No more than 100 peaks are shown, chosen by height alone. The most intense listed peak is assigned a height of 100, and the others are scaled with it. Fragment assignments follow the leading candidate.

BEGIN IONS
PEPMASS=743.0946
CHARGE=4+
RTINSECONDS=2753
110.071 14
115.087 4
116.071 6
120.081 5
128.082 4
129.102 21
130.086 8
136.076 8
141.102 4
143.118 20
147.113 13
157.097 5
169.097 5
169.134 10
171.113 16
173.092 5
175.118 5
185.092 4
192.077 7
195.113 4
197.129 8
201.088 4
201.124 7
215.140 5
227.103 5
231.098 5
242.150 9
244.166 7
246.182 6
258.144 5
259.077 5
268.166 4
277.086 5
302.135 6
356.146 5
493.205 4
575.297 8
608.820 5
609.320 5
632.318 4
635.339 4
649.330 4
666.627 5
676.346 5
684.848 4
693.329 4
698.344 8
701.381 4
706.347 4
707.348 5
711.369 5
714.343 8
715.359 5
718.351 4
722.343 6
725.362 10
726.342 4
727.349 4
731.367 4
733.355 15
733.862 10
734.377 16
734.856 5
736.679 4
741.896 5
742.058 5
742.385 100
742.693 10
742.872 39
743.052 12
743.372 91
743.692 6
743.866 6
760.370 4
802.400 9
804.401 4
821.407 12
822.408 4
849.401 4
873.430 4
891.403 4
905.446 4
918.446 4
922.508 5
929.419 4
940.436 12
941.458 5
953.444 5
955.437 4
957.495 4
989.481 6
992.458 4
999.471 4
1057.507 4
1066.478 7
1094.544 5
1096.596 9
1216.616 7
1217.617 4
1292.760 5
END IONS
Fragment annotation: 175.118: y1 +R; 575.297: y5; 676.346: y6 +T; 733.355: y7 +G; 992.458: y10 +GDS; 722.343: b6; 821.407: b7 +V; 918.446: b8 +P; 989.481: b9 +A; 715.359: y7-H2O; 802.400: y8-H2O; 727.349: b14-NH3²⁺; 1066.478: b21-H2O²⁺; 258.144: int(ASV); 268.166: int(VPA); 302.135: int(SDV); 110.071: H immonium; 120.081: F immonium; 136.076: Y immonium; 822.408: b7 iso1
Matches:
1. KYSDVEVPASVTGHSFASDGDSGTCSPLR | 90%
Elemental formula: C125H193N35O47S
Calculated monoisotopic mass: 2968.3509 Da
Mass error: -0.5 ppm
Bonds covered: 9 of 28
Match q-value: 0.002
Protein match: Alpha-adducin (Add1, Q9QYC0)
Protein's organism: Mus musculus
Stretches of unproven order: K1-E6, S10-D19, G20-S22, C25-L28

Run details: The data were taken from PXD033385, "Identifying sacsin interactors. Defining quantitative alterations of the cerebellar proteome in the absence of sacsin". Species in the dataset: Homo sapiens and Mus musculus. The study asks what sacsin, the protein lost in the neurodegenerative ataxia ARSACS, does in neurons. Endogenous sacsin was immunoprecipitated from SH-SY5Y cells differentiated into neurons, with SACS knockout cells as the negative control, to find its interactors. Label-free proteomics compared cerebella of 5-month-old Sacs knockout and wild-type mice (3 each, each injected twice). Experimental condition: strain: C57BL/6; material: cerebellum; genotype: wild type; extract: whole tissue lysate (8 M urea); method: Orbitrap Exploris 480. Protease for the digest: trypsin. Acquired with HCD fragmentation.